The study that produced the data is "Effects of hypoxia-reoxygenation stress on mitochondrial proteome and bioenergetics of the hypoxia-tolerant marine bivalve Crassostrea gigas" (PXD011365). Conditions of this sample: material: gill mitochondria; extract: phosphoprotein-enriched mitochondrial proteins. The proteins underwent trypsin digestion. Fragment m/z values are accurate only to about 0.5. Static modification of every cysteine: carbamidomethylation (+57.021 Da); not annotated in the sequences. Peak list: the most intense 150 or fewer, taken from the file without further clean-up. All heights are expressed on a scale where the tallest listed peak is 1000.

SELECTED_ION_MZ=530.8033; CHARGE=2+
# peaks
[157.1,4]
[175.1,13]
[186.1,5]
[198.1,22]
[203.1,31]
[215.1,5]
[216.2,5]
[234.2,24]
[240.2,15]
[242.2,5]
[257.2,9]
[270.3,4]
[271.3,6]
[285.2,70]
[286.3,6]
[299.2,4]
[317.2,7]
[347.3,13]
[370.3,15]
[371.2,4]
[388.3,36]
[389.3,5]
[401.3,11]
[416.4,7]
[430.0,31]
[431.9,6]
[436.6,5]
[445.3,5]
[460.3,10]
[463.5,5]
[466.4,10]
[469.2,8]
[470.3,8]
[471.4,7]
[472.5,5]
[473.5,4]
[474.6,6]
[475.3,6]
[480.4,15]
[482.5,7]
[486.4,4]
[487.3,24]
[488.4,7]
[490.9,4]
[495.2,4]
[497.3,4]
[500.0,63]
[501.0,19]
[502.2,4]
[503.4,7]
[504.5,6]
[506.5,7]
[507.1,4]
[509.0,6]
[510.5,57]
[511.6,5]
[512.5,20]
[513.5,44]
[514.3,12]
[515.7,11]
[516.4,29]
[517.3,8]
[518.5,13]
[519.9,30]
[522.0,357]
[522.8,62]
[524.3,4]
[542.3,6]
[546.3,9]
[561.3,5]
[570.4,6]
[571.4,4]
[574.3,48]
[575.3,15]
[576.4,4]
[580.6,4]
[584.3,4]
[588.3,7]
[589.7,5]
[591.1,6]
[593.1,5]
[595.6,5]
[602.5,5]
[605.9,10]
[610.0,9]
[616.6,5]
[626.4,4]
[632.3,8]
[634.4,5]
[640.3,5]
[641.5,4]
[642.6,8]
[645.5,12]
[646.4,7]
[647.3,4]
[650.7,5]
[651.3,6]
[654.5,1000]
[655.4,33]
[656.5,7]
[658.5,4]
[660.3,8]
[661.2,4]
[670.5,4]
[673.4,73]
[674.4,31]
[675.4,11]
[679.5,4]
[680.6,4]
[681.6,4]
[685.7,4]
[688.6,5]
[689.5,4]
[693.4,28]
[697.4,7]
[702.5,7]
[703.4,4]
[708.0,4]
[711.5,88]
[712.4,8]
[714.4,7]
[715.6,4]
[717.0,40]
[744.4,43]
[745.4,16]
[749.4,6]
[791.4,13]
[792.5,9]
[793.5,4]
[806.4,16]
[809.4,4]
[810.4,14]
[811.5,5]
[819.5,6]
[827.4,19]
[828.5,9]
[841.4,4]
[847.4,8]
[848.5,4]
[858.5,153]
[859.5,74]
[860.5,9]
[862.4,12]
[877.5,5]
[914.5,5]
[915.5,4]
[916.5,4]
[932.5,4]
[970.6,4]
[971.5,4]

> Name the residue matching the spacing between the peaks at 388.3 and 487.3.
The spacing of 99.0 matches valine (V), whose residue mass is 99.1.

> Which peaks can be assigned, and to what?
234.2 is y2 +SK, 574.3 is y5 +NLL, 673.4 is y6 +V, 744.4 is y7 +A, 858.5 is y8 +N, 430.0 is y8++, 203.1 is b2 +TT, 388.3 is b4 +NA, 487.3 is b5 +V, 522.0 is p-H2O++, 389.3 is b4 isotope, 488.4 is b5 isotope, 575.3 is y5 isotope, 674.4 is y6 isotope, 745.4 is y7 isotope, 859.5 is y8 isotope

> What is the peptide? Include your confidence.
TTNAVNLLSK (99%)

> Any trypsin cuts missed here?
It has none.

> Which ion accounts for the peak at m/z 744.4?
The peak at m/z 744.4 is assigned to y7, which represents the last 7 residues (AVNLLSK), charge 1+.

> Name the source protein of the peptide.
Novel STAND NTPase 3 domain-containing protein (CGI_10026128, K1QTJ2), residues 143 to 152.

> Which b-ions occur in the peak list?
b2, b4 and b5.